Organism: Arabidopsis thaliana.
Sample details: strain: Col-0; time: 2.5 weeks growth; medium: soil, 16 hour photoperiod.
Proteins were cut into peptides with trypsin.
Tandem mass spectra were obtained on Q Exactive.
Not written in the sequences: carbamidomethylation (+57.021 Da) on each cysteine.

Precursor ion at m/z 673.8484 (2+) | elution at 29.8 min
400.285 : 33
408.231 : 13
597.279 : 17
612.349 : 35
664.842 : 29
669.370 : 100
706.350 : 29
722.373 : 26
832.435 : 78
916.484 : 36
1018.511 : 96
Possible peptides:
* QSIWYGPDRPK, probability 90%
Mods: none; Molecular formula: C62H91N17O17; Error: +3.2 ppm; Share of listed intensity explained: 69%; Cleavages seen: 4 of 10; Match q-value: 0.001; Neutral mass: 1345.682 Da; Termini: one end was not made by the enzyme; Order not fixed by the main ion series: Q1-I3, P7-K11
Ions assigned: 612.349 -> y5+ | 664.842 -> precursor-H2O++ | 669.370 -> y6+ | 832.435 -> y7+ | 1018.511 -> y8+